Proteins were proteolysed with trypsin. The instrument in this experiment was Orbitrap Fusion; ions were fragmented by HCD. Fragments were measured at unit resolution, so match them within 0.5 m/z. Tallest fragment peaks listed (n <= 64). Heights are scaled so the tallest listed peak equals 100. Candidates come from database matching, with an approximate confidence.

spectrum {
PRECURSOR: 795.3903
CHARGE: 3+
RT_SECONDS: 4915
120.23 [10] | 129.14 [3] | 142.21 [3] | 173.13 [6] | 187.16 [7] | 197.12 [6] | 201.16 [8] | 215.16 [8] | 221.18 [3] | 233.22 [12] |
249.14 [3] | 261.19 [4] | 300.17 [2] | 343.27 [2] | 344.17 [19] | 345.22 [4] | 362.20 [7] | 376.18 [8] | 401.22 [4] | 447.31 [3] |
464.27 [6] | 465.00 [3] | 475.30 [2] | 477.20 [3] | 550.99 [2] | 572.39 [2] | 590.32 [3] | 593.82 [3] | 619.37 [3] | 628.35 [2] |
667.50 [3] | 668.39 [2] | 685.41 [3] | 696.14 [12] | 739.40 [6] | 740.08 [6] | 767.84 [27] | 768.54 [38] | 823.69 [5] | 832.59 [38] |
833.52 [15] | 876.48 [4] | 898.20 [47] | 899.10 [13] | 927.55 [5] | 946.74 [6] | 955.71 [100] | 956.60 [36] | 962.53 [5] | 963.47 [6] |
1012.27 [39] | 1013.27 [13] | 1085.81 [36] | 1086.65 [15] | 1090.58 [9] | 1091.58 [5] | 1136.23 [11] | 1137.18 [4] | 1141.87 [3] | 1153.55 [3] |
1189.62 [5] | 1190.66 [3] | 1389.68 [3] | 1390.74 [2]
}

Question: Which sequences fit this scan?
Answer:
1. LTFIDMEGSGFSGDIESLRGPR (0.99)

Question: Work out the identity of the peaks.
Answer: [(120.23, "immonium F"), (187.16, "a2"), (197.12, "b2-H2O"), (215.16, "b2"), (343.27, "y6 2+"), (344.17, "b3-H2O"), (362.20, "b3"), (447.31, "a4"), (475.30, "b4"), (572.39, "b5-H2O"), (590.32, "b5"), (593.82, "y11 2+"), (685.41, "y6"), (696.14, "y13 2+"), (739.40, "y14 2+"), (767.84, "y15 2+"), (832.59, "y16 2+"), (898.20, "y17 2+"), (927.55, "y8"), (955.71, "y18 2+"), (1012.27, "y19 2+"), (1085.81, "y20 2+"), (1136.23, "y21 2+"), (1390.74, "y13")]

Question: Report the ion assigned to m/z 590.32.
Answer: m/z 590.32, ion b5, the first 5 residues (LTFID), charge 1+.

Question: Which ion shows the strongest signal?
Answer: At m/z 955.71: y18 2+, corresponding to the last 18 residues (DMEGSGFSGDIESLRGPR), charge 2+.

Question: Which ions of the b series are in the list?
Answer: b2, b3, b4 and b5.

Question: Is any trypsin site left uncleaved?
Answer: The sequence shows 1: after R19.